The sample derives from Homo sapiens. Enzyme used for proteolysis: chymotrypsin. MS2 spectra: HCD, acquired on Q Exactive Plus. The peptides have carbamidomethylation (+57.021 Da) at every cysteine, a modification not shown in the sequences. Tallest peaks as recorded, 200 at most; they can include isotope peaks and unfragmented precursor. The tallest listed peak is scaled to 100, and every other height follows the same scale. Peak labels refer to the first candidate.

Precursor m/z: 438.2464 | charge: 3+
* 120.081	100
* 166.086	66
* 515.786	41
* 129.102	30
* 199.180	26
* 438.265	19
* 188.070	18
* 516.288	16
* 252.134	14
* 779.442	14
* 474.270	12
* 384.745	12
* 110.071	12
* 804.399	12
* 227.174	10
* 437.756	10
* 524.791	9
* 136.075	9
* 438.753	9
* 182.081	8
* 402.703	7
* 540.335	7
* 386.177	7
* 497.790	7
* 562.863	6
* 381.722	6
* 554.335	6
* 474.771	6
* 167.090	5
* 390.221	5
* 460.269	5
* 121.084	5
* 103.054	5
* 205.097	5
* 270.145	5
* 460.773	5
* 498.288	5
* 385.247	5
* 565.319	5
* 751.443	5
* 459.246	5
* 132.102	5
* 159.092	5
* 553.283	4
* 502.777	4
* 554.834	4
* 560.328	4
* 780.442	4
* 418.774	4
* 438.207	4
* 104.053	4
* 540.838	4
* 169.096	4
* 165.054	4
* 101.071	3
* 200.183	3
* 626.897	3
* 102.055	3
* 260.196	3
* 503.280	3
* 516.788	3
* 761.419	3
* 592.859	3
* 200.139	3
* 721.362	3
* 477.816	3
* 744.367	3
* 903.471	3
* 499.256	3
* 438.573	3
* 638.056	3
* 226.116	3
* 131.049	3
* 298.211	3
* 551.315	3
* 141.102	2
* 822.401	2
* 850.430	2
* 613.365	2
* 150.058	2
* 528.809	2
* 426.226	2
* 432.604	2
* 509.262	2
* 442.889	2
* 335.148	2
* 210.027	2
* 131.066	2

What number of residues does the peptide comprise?
The peptide is 12 residues long.

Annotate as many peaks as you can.
102.055 (imm. E) | 110.071 (imm. H) | 120.081 (imm. F) | 121.084 (imm. F iso1) | 141.102 (internal-PA-CO) | 166.086 (y1) | 167.090 (y1 iso1) | 169.096 (internal-PA) | 199.180 (a2) | 200.139 (internal-AK) | 200.183 (a2 iso1) | 227.174 (b2) | 252.134 (internal-PAT-H2O) | 270.145 (internal-PAT) | 298.211 (b3) | 390.221 (b7^2) | 474.270 (b9^2) | 474.771 (b9^2 iso1) | 499.256 (y9-H2O^2) | 515.786 (b10-H2O^2) | 516.288 (b10-H2O^2 iso1) | 516.788 (b10-H2O^2 iso2) | 524.791 (b10^2) | 565.319 (b11-H2O^2) | 751.443 (a7) | 761.419 (b7-H2O) | 779.442 (b7) | 780.442 (b7 iso1)

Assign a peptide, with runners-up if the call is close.
1. LLAKESHPATVF [very strong]

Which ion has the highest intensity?
m/z 120.081 represents imm. F, namely the immonium ion of phenylalanine.